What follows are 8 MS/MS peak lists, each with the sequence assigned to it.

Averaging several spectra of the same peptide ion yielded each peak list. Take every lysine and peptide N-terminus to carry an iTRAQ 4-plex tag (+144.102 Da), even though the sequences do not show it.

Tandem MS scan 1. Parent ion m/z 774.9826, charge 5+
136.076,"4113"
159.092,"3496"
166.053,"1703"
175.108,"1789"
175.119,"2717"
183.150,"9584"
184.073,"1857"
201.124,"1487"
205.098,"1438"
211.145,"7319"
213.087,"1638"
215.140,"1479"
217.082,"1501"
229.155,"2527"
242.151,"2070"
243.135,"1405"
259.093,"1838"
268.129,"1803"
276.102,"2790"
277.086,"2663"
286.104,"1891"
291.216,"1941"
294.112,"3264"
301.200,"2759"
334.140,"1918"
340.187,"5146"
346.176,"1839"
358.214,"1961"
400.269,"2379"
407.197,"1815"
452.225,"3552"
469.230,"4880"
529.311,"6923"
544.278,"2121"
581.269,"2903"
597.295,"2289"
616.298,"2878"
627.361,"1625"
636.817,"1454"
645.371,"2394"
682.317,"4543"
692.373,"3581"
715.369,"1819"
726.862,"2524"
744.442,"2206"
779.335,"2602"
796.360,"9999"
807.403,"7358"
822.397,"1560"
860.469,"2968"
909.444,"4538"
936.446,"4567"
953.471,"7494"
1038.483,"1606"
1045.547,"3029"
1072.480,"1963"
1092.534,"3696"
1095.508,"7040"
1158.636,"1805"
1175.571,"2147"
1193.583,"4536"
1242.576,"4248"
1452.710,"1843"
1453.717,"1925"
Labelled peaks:
- imm(Y), 136.076
- y1+, 175.119
- internal-FGE, 334.140
- internal-PLE, 340.187
- internal-FPL, 358.214
- y3+, 452.225
- internal-PLEE, 469.230
- internal-PLFGE, 544.278
- y4+, 581.269
- internal-PLEEF, 616.298
- y5+, 682.317
- internal-PLEEFV, 715.369
- y12++, 726.862
- y6-NH3+, 779.335
- y6+, 796.360
- y7+, 909.444
- y8+, 1038.483
- y9+, 1095.508
- y10+, 1242.576
- y12+, 1452.710
- y12+ 13C, 1453.717
Interpretation: VEYDEKTPLEEFVTSESFPLFGEINTENYR
Confidence: 90%
Backbone bonds with an ion: 10 of 29
Residues the ladder does not order: V1-F18, P19-L20, N28-Y29

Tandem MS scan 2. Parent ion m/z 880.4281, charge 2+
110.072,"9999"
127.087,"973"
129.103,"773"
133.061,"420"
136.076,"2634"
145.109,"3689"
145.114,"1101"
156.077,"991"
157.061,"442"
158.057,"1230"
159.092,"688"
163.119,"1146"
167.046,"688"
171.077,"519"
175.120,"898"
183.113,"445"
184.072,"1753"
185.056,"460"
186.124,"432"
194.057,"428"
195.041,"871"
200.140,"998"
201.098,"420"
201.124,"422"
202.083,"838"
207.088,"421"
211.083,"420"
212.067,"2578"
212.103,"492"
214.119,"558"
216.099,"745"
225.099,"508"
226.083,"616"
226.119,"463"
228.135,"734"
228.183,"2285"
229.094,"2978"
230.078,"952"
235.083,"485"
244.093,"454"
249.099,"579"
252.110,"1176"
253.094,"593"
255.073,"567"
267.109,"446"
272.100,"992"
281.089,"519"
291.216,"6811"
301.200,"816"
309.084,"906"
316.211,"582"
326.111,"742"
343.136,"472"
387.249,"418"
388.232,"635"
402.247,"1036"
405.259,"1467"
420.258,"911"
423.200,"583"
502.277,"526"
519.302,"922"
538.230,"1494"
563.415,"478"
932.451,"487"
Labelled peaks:
- imm(Y), 136.076
- tag ion, 145.109
- y1+, 291.216
- y2-H2O+, 387.249
- y2-NH3+, 388.232
- y2+, 405.259
- b2+, 423.200
- y3-NH3+, 502.277
- y3+, 519.302
- b3+, 538.230
Interpretation: YDDYNNVNVNNK
Confidence: 90%
Backbone bonds with an ion: 5 of 11
Residues the ladder does not order: Y1-D2, Y4-V9

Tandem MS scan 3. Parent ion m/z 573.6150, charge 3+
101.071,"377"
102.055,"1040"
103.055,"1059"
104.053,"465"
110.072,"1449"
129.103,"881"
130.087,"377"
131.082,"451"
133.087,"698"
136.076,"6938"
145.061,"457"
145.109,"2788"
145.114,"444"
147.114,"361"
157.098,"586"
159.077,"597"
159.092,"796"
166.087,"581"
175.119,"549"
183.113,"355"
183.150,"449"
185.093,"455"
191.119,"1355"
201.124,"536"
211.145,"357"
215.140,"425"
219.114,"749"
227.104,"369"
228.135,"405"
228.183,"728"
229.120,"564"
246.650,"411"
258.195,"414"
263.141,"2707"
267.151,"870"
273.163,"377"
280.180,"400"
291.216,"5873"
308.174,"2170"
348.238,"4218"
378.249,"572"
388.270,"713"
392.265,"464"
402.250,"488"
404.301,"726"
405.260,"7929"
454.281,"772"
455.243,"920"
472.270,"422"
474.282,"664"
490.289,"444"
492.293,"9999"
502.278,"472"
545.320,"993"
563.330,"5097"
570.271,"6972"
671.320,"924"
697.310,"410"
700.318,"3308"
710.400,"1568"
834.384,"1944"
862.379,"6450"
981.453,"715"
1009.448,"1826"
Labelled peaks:
- imm(E), 102.055
- internal-AS-CO, 131.082
- imm(Y), 136.076
- internal-SG, 145.061
- tag ion, 145.109
- internal-AS, 159.077
- internal-FA-CO, 191.119
- internal-FA, 219.114
- y4++, 246.650
- y5-H2O++, 273.163
- a1+, 280.180
- y1+, 291.216
- b1+, 308.174
- y2+, 348.238
- y3+, 405.260
- b2+, 455.243
- y4-H2O+, 474.282
- y4+, 492.293
- y5-H2O+, 545.320
- y5+, 563.330
- b3+, 570.271
- y6+, 710.400
- a5+, 834.384
- b5+, 862.379
- a6+, 981.453
- b6+, 1009.448
Interpretation: YFDEYFFASGGK
Confidence: 99%
Backbone bonds with an ion: 10 of 11
Source protein: High molecular weight rhoptry protein 2 (RhopH2, C0H571)
Residues the ladder does not order: E4-Y5

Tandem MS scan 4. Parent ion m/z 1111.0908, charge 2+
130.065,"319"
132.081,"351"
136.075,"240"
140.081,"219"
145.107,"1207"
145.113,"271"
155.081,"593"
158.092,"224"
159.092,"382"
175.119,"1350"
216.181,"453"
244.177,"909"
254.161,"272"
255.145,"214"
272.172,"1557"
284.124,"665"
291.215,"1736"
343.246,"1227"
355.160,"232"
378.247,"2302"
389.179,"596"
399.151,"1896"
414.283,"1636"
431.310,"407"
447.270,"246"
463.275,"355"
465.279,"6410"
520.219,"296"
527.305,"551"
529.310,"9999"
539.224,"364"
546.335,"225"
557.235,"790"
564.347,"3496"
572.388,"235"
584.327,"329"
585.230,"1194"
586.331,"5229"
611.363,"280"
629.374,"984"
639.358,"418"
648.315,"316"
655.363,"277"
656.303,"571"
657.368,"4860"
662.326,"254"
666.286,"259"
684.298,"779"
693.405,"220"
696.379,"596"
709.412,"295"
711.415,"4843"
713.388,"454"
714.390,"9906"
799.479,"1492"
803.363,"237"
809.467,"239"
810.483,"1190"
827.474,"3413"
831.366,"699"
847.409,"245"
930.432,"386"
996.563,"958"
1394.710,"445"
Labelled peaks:
- tag ion, 145.107
- internal-PG, 155.081
- imm(W), 159.092
- a1+, 216.181
- b1+, 244.177
- internal-PGE, 284.124
- y1+, 291.215
- b2+, 343.246
- y2+, 378.247
- internal-PGED, 399.151
- b3+, 414.283
- y3-H2O+, 447.270
- y3+, 465.279
- b4+, 529.310
- y4-H2O+, 546.335
- y4+, 564.347
- internal-PGEDW, 585.230
- b5+, 586.331
- a6+, 629.374
- b6-H2O+, 639.358
- b6+, 657.368
- internal-PGEDWV, 684.298
- y5-H2O+, 693.405
- b7-H2O+, 696.379
- y5+, 711.415
- b7+, 714.390
- a8+, 799.479
- b8-H2O+, 809.467
- y6+, 810.483
- b8+, 827.474
- y7+, 996.563
- y11+, 1394.710
Interpretation: VVADGAGLPGEDWVFVSSK
Confidence: 99%
Backbone bonds with an ion: 15 of 18
Residues the ladder does not order: P9-D12

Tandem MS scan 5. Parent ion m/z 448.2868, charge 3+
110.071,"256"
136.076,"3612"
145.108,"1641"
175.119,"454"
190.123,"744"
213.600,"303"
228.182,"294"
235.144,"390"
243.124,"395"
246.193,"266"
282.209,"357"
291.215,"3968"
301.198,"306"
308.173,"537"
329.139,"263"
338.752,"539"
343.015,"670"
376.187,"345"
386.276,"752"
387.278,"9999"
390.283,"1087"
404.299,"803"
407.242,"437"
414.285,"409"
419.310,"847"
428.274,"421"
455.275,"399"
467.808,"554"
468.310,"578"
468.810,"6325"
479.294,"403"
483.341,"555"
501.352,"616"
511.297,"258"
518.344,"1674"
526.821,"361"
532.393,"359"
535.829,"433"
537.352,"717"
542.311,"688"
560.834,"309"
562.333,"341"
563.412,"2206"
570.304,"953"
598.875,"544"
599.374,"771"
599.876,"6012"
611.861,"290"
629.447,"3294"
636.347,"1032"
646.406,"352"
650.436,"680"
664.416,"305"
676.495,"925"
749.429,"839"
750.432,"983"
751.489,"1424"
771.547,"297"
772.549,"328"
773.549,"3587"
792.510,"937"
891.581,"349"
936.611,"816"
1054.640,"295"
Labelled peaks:
- imm(Y), 136.076
- tag ion, 145.108
- y2++, 282.209
- y1+, 291.215
- b1+, 308.173
- y3++, 338.752
- y4++, 387.278
- b2+, 407.242
- y5++, 468.810
- internal-PLK, 483.341
- y6++, 518.344
- b6++, 526.821
- a3+, 542.311
- y2+, 563.412
- b3+, 570.304
- internal-YPLK, 646.406
- y3+, 676.495
- y4+, 773.549
- y5+, 936.611
Interpretation: YVYPLKK
Confidence: 99%
Backbone bonds with an ion: 6 of 6
Residues the ladder does not order: none

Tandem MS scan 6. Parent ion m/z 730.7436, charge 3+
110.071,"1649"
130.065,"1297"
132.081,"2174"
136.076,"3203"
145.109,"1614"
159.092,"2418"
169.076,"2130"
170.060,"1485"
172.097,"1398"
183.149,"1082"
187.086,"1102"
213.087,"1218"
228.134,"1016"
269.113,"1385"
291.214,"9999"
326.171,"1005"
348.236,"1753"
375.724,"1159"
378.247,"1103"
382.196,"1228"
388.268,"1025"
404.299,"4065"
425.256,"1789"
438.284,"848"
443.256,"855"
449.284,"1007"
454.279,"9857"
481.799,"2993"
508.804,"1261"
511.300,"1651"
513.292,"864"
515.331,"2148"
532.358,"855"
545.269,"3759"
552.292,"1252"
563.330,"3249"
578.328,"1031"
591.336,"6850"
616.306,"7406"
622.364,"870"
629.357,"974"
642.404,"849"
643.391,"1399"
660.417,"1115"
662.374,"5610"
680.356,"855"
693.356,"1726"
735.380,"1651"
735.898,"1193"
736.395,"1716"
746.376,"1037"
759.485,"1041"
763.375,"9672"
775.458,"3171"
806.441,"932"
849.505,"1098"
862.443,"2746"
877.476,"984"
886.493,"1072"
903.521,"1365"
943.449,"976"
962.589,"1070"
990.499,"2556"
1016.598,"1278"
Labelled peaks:
- imm(H), 110.071
- imm(Y), 136.076
- tag ion, 145.109
- internal-PD, 213.087
- internal-VQ, 228.134
- y1+, 291.214
- y2+, 454.279
- y7++, 508.804
- b4+, 545.269
- y3+, 591.336
- b5+, 616.306
- y4+, 662.374
- a6+, 735.380
- b6+, 763.375
- y5+, 775.458
- b7+, 862.443
- y6-NH3+, 886.493
- y6+, 903.521
- b8+, 990.499
- y7+, 1016.598
Interpretation: TSPDAFVQLALQLAHYK
Confidence: 99%
Backbone bonds with an ion: 12 of 16
Residues the ladder does not order: T1-D4, L9-A10

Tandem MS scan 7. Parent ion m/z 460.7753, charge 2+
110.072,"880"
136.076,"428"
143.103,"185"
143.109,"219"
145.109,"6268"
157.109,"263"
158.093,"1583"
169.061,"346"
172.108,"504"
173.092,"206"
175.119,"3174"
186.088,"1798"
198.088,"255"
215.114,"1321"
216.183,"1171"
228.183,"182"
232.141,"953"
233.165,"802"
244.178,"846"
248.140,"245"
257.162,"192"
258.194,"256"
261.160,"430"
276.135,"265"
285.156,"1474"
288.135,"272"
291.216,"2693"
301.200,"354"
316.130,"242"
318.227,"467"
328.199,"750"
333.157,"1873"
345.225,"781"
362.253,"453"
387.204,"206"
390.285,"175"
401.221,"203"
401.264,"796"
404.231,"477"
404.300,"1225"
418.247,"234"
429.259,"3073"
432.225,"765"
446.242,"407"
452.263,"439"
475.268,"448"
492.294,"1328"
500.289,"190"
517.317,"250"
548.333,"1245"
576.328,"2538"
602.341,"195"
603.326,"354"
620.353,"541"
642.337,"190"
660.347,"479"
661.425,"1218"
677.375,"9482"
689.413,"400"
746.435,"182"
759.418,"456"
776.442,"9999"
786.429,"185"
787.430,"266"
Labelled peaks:
- tag ion, 145.109
- y1-H2O+, 157.109
- y1-NH3+, 158.093
- y1+, 175.119
- internal-GQ, 186.088
- y2-NH3+, 215.114
- a1+, 216.183
- y2+, 232.141
- internal-FL-CO, 233.165
- b1+, 244.178
- internal-QF-CO, 248.140
- internal-FL, 261.160
- internal-QF, 276.135
- b2+, 301.200
- y3-NH3+, 328.199
- internal-GQF, 333.157
- y3+, 345.225
- a3+, 401.264
- b3+, 429.259
- internal-GQFL, 446.242
- prec-NH3++, 452.263
- y4-NH3+, 475.268
- y4+, 492.294
- a4+, 548.333
- b4+, 576.328
- y5-NH3+, 603.326
- y5+, 620.353
- y6-NH3+, 660.347
- a5+, 661.425
- y6+, 677.375
- b5+, 689.413
- b6+, 746.435
Interpretation: VGQFLGR
Confidence: 99%
Backbone bonds with an ion: 6 of 6
Source protein: Cytoadherence-linked asexual protein 3.1 (CLAG3.1, O77310)
Residues the ladder does not order: none

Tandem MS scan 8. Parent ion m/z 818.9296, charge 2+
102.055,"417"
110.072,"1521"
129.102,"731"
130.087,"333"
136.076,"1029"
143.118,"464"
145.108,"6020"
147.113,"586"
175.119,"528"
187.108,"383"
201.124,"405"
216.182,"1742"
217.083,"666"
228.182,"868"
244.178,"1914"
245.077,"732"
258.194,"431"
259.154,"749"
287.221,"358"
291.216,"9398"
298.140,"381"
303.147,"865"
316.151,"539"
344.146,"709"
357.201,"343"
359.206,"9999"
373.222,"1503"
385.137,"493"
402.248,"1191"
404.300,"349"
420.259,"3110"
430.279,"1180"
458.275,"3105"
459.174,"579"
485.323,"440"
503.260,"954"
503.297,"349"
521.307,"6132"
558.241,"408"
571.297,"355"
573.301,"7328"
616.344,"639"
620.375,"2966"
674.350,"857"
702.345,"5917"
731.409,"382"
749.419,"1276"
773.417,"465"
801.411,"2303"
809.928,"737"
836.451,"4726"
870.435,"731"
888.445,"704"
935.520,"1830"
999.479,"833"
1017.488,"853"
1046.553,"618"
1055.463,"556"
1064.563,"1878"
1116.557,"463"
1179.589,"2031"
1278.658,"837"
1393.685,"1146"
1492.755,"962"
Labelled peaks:
- imm(E), 102.055
- tag ion, 145.108
- internal-VS, 187.108
- internal-VT, 201.124
- a1+, 216.182
- internal-SE, 217.083
- b1+, 244.178
- internal-DE, 245.077
- y1+, 291.216
- internal-EVS-H2O, 298.140
- internal-EVS, 316.151
- internal-VDE, 344.146
- b2+, 359.206
- y2-H2O+, 402.248
- y2+, 420.259
- a3+, 430.279
- b3+, 458.275
- internal-DVDE, 459.174
- y3-H2O+, 503.297
- y3+, 521.307
- b4+, 573.301
- y4+, 620.375
- a5+, 674.350
- b5+, 702.345
- y5-H2O+, 731.409
- y5+, 749.419
- a6+, 773.417
- b6+, 801.411
- prec-H2O++, 809.928
- y6+, 836.451
- b7-H2O+, 870.435
- b7+, 888.445
- y7+, 935.520
- b8-H2O+, 999.479
- b8+, 1017.488
- y8-H2O+, 1046.553
- y8+, 1064.563
- b9+, 1116.557
- y9+, 1179.589
- y10+, 1278.658
- y11+, 1393.685
Interpretation: VDVDEVSEVTEK
Confidence: 99%
Backbone bonds with an ion: 11 of 11
Source protein: Thioredoxin 1 (TRX1, Q7KQL8)
Residues the ladder does not order: none

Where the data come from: Species of origin: Plasmodium falciparum. Fragmentation technique: HCD.